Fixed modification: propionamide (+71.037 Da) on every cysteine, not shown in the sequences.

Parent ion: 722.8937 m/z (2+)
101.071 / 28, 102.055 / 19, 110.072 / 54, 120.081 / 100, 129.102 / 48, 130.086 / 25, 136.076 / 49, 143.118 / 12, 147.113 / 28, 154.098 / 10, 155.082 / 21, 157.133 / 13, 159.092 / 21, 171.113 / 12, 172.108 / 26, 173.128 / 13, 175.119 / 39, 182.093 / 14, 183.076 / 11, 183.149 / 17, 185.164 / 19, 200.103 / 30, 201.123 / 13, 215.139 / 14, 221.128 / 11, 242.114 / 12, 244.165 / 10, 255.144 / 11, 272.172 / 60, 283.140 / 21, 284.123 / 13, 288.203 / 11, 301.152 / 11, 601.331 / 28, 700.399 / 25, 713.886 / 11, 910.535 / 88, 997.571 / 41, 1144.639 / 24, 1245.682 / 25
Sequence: QATFSPIVTVEPR
Estimated probability: 99%
Mods: none; Elemental formula: C65H105N17O20; Calculated monoisotopic mass: 1443.7722 Da; Matched intensity: 63%; Bond coverage: 8 of 12; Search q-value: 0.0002; Species: Homo sapiens; Measured neutral mass: 1443.773 Da
Marked peaks:
m/z 101.071: a1
m/z 102.055: E immonium
m/z 120.081: F immonium
m/z 172.108: a2
m/z 173.128: internal VT-CO
m/z 175.119: y1
m/z 182.093: b2-H2O
m/z 183.076: b2-NH3
m/z 200.103: b2
m/z 201.123: internal VT
m/z 255.144: y2-NH3
m/z 272.172: y2
m/z 283.140: b3-H2O
m/z 284.123: b3-NH3
m/z 301.152: b3
m/z 601.331: y5
m/z 700.399: y6
m/z 713.886: p-H2O^2+
m/z 910.535: y8
m/z 997.571: y9
m/z 1144.639: y10
m/z 1245.682: y11

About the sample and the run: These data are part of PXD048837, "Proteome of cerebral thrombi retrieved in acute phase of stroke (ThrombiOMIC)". The sample analysed here came from Homo sapiens. Recorded for this sample: material: cerebral thrombus; clinical group: acute ischemic stroke with large vessel occlusion; treatment: mechanical thrombectomy; extract: gel portion 130-40 kDa, in-gel tryptic digest. Proteolysis: trypsin. Precursors were fragmented using HCD; instrument: Q Exactive.